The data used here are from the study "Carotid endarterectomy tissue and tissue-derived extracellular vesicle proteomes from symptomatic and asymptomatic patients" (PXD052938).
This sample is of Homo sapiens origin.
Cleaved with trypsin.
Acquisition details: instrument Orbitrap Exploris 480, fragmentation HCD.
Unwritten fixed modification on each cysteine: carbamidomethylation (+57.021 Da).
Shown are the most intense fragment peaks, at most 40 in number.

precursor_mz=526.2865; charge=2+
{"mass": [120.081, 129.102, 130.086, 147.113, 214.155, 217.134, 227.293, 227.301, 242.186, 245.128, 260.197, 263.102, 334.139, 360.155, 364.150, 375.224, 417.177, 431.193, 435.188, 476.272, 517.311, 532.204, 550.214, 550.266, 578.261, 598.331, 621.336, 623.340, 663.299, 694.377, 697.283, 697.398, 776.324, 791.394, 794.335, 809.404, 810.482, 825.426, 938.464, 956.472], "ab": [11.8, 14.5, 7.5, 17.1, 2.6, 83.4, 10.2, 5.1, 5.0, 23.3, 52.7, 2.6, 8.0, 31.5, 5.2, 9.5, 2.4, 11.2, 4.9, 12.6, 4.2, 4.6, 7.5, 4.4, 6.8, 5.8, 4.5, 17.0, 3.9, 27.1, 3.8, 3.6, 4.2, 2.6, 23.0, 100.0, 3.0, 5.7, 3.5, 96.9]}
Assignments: 147.113 (y1) | 260.197 (y2) | 375.224 (y3) | 476.272 (y4) | 623.340 (y5) | 129.102 (y1-H2O) | 130.086 (y1-NH3) | 242.186 (y2-H2O) | 364.150 (internal-FTD) | 120.081 (imm F)
Suggested sequence: ISDLFTDIK
Certainty: 0.99
Alternative assignments: none in contention
Modifications: none; Molecular formula: C48H78N10O16; Monoisotopic mass: 1050.5597 Da; Error: -1.2 ppm; Explained intensity: 23%; Bonds covered: 5 of 8; Observed mass: 1050.558 Da; Termini: one end was not made by the enzyme